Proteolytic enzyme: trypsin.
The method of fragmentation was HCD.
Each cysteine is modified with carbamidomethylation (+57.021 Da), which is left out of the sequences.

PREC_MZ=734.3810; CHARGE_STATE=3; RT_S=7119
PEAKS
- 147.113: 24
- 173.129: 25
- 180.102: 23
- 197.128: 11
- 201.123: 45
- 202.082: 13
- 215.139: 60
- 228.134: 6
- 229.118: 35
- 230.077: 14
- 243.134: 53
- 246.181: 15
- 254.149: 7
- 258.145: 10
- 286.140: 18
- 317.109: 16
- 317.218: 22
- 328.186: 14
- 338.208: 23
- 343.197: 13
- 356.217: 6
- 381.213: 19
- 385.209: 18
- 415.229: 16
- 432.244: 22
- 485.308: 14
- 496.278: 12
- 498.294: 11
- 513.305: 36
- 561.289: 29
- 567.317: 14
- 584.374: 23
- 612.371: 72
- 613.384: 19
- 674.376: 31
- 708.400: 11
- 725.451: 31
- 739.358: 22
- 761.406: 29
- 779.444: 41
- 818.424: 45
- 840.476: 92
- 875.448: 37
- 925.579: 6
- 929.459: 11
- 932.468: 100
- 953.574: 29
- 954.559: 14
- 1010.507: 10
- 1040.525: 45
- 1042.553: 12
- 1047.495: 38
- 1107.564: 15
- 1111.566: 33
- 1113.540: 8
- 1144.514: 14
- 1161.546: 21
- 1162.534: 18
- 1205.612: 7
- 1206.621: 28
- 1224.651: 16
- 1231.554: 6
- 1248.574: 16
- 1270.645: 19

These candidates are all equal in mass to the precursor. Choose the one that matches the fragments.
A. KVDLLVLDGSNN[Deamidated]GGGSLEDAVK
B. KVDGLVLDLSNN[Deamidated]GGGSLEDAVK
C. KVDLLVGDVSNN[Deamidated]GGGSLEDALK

B, which is KVDGLVLDLSNN[Deamidated]GGGSLEDAVK. Matched b and y ion counts: 16 for A, 20 for B and 4 for C.

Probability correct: 98%
Peaks accounted for: 932.47 (y10); 840.48 (b8); 612.37 (b6); 215.14 (internal-LE-CO); 243.13 (internal-LE); 201.12 (internal-LS); 818.42 (y8); 1047.50 (y11); 875.45 (y9); 513.31 (b5); 229.12 (internal-LD); 674.38 (y6); 725.45 (b7); 761.41 (y7); 561.29 (y5); 953.57 (b9); 173.13 (internal-LS-CO); 147.11 (y1); 584.37 (a6); 317.22 (y3); 432.24 (y4); 1161.55 (y12); 381.21 (y7^2); 385.21 (internal-VDGL); 286.14 (internal-DGL); 1248.57 (y13); 317.11 (internal-SNN[Deamidated]); 246.18 (y2); 230.08 (internal-NN[Deamidated]); 328.19 (internal-VLD); 1144.51 (y12-NH3); 485.31 (a5); 202.08 (internal-SN); 343.20 (b3); 496.28 (b5-NH3); 258.15 (internal-GSL); 1231.55 (y13-NH3)